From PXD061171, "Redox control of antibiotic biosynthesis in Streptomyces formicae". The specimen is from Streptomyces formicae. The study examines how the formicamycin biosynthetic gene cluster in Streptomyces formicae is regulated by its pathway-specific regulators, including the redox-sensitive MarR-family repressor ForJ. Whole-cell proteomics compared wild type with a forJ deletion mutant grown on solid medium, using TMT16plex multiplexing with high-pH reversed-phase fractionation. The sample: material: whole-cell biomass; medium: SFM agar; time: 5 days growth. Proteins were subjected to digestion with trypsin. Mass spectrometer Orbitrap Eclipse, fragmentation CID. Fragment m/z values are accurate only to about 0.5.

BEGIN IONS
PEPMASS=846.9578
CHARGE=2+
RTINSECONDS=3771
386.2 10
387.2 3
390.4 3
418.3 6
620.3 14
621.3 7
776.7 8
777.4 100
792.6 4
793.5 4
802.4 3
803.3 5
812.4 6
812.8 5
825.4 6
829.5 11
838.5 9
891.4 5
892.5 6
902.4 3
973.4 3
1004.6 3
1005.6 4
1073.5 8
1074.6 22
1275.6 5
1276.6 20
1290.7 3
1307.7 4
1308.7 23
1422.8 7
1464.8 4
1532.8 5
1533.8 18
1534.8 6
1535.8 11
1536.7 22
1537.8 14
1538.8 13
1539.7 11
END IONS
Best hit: (tmtpro)-LSDTAVLTSDNPR
Confidence: good, 90%
Calculated monoisotopic mass: 1691.9015 Da | Mass error: -0.2 ppm | Matched intensity: 18% | Backbone bonds with an ion: 6 of 12 | From protein: UDP-N-acetylmuramoyl-L-alanyl-D-glutamate--2,6-diaminopimelate ligase (murE, A0A291Q6H7) | Position in protein: 409-421 | Protein's organism: Streptomyces formicae
Labelled peaks:
y3	386.2
y3+i	387.2
a1	390.4
b1	418.3
b3	620.3
b3+i	621.3
b5	792.6
y7	802.4
b6	891.4
b7	1004.6
y10	1073.5
y12	1275.6
b10	1307.7